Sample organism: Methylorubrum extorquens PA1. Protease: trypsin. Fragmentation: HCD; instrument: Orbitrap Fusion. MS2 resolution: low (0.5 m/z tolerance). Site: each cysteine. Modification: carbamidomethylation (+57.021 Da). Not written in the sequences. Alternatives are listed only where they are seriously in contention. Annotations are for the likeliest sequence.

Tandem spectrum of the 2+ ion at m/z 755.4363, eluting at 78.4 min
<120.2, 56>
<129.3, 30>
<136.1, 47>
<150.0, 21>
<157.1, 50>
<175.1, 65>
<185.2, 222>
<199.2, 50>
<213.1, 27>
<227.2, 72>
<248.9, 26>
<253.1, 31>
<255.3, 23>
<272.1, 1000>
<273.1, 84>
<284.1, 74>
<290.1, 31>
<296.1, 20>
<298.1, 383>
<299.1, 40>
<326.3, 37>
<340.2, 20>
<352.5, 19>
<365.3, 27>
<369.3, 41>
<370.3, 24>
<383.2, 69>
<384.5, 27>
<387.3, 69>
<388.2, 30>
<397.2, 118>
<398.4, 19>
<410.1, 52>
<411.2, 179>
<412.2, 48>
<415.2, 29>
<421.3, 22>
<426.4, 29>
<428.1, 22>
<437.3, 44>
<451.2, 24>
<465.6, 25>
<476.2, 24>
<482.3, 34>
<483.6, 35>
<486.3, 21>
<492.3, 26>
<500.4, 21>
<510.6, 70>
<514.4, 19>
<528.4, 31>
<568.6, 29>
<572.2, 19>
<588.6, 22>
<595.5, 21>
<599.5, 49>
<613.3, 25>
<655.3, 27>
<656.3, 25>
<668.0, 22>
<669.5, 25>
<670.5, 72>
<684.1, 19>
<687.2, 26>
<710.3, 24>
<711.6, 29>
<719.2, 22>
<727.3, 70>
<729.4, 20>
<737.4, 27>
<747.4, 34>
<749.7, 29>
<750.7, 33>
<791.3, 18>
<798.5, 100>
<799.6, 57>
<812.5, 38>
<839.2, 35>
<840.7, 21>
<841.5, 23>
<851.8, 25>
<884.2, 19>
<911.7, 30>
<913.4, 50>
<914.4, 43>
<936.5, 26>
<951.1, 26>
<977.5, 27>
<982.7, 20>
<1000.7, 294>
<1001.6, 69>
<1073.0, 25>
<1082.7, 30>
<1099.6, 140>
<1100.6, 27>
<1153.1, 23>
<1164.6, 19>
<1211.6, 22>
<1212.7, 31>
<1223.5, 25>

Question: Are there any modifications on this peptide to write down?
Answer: None to report.

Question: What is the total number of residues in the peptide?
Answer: 15 residues.

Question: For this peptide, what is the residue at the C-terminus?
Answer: Arginine, i.e. R.

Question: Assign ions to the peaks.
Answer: 175.1 -> y1+ +R, 272.1 -> y2+ +P, 387.3 -> y3+ +D, 500.4 -> y4+ +I, 599.5 -> y5+ +V, 670.5 -> y6+ +A, 798.5 -> y8+ +GA, 1000.7 -> y10+ +SD, 1099.6 -> y11+ +V, 1212.7 -> y12+ +L, 185.2 -> b2+ +AL, 298.1 -> b3+ +L, 411.2 -> b4+ +L, 911.7 -> b10+, 369.3 -> y3-H2O+, 412.2 -> b4+ iso1, 799.6 -> y8+ iso1, 1001.6 -> y10+ iso1, 1100.6 -> y11+ iso1

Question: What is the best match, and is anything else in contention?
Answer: ALLLVSDGAAVIDPR
Estimated probability: 0.99